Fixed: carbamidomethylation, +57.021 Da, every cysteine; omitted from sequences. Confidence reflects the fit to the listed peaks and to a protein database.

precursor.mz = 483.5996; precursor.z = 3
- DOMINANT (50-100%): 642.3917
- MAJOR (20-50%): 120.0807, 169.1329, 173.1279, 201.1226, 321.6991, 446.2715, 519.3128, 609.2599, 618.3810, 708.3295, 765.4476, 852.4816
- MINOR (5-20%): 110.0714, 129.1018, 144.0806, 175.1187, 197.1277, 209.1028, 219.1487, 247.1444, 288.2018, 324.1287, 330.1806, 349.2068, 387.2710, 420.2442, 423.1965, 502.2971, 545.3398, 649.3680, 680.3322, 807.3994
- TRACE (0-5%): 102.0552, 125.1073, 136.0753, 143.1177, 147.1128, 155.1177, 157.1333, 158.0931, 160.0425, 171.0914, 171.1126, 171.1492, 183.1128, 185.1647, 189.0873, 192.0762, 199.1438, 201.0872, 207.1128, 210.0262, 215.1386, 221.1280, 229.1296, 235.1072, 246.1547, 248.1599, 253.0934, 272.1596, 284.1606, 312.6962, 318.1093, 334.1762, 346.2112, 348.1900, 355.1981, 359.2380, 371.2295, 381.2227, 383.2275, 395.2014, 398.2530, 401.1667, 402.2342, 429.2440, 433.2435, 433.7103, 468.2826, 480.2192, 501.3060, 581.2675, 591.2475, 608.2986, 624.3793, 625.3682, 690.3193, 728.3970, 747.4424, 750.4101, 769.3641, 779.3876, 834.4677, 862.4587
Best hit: AHDVGEVVPVSLAR (near certain)
Calculated monoisotopic mass: 1447.7783 Da
Mass error: -0.9 ppm
Bond coverage: 12 of 13
Source protein: Serine protease (RAM_05435, A0A9R0U6G6)
Residues: 481-494
Neutral mass: 1447.777 Da
Assignments: 175.1187 y1 +R; 246.1547 y2 +A; 359.2380 y3 +L; 446.2715 y4 +S; 545.3398 y5 +V; 642.3917 y6 +P; 321.6991 y6++; 371.2295 y7++ +V; 209.1028 b2 +AH; 324.1287 b3 +D; 423.1965 b4 +V; 480.2192 b5 +G; 609.2599 b6 +E; 708.3295 b7 +V; 807.3994 b8 +V; 158.0931 y1-NH3; 229.1296 y2-NH3; 429.2440 y4-NH3; 624.3793 y6-H2O; 625.3682 y6-NH3; 312.6962 y6-H2O++; 591.2475 b6-H2O; 690.3193 b7-H2O; 395.2014 b8-H2O++; 581.2675 a6; 680.3322 a7; 169.1329 internal VP-CO; 171.1492 internal VV-CO; 173.1279 internal SL-CO; 183.1128 internal SL-H2O; 197.1277 internal VP; 199.1438 internal VV; 201.1226 internal SL; 253.0934 internal HD; 272.1596 internal SLA; 284.1606 internal PVS; 383.2275 internal VPVS; 401.1667 internal DVGE; 468.2826 internal PVSLA; 102.0552 Imm-E; 110.0714 Imm-H

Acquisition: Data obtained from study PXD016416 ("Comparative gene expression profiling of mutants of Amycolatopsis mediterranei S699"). The sample originates from Amycolatopsis mediterranei S699. Conditions of this sample: material: cells. Digestion was done with trypsin. Spectra from Q Exactive.